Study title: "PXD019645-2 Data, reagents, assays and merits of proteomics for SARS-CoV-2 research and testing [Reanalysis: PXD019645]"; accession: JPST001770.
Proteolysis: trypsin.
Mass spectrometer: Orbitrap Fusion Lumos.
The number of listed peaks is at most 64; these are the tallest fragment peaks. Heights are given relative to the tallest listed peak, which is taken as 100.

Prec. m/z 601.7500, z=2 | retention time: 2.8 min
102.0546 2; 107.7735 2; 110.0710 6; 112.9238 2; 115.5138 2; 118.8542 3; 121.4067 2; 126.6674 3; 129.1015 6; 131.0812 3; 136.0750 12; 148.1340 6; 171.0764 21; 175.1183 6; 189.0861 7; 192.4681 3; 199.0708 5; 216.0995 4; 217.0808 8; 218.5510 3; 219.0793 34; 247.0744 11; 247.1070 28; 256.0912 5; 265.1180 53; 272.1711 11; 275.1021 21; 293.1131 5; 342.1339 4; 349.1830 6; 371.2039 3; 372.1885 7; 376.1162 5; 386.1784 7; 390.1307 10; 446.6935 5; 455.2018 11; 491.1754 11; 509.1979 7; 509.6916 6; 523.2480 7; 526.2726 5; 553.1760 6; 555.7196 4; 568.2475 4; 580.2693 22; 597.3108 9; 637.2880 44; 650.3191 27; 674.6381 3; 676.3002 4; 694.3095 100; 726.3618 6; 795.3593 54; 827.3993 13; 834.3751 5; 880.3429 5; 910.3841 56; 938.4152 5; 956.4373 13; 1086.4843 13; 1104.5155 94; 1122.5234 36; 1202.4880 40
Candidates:
1) EYDTGGGSSSSR (0.99)
Mods: none
Elemental formula: C46H71N15O23
Precursor error: +0.6 ppm
Backbone bonds with an ion: 8 of 11
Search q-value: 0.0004
Measured neutral mass: 1201.485 Da
Annotation: 175.1183: y1; 349.1830: y3; 523.2480: y5; 580.2693: y6; 637.2880: y7; 694.3095: y8; 795.3593: y9; 910.3841: y10; 293.1131: b2; 676.3002: y8-H2O; 446.6935: y10-H2O++; 275.1021: b2-H2O; 390.1307: b3-H2O; 491.1754: b4-H2O; 102.0546: a1; 265.1180: a2; 1202.4880: p; 189.0861: int(DT-CO); 199.0708: int(DT-H2O); 216.0995: int(TGG); 217.0808: int(DT); 136.0750: immonium Y